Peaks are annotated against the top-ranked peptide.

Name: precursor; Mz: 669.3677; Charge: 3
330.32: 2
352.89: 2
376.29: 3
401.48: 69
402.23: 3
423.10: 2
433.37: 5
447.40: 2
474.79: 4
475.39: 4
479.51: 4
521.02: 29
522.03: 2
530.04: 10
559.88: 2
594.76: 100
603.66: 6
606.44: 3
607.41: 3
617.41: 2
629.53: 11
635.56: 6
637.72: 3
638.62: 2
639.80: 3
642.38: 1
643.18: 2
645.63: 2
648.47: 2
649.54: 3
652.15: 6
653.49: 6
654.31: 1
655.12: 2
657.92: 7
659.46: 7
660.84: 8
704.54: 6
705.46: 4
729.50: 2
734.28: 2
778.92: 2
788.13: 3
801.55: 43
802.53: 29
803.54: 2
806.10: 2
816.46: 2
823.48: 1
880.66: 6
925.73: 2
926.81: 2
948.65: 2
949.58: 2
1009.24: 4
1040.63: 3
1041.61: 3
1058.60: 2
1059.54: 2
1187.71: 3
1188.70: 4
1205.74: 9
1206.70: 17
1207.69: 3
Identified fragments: 376.29 (y1) | 433.37 (y2) | 607.41 (y4) | 704.54 (y5) | 352.89 (y5 2+) | 801.55 (y6) | 401.48 (y6 2+) | 948.65 (y7) | 474.79 (y7 2+) | 479.51 (b7 2+) | 1058.60 (b8) | 530.04 (b8 2+) | 1205.74 (b9) | 652.15 (b10 2+) | 1040.63 (b8-H2O) | 521.02 (b8-H2O 2+) | 1187.71 (b9-H2O) | 594.76 (b9-H2O 2+)
Putative peptide: [TMT6plex]-ADEVEALTFPPSSGK[TMT6plex]
Posterior probability: 99%
Alternatives: none in contention
Chemical formula: C84[13C]8H146N18[15N]2O29 | Theoretical neutral mass: 2005.0774 Da | Error: +1.9 ppm | Intensity explained: 62% | Bond coverage: 7 of 14 | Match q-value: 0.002 | Protein: Striatin (STRN, O43815) | Location: 393-407 | Measured neutral mass: 2005.081 Da

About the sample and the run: The sample was sourced from Homo sapiens. Sample conditions: run type: fraction series; strain: Jurkat; material: cells; health: T-cell acute lymphoblastic leukemia cell line; time: 4 hours; tmt channels: vehicle (DMSO) x3, ALV1 1 µM, ALV2 1 µM; fraction: 11. The protease used was trypsin. Instrument = Orbitrap Fusion Lumos; fragmentation = CID. MS2 resolution: low (0.5 m/z tolerance).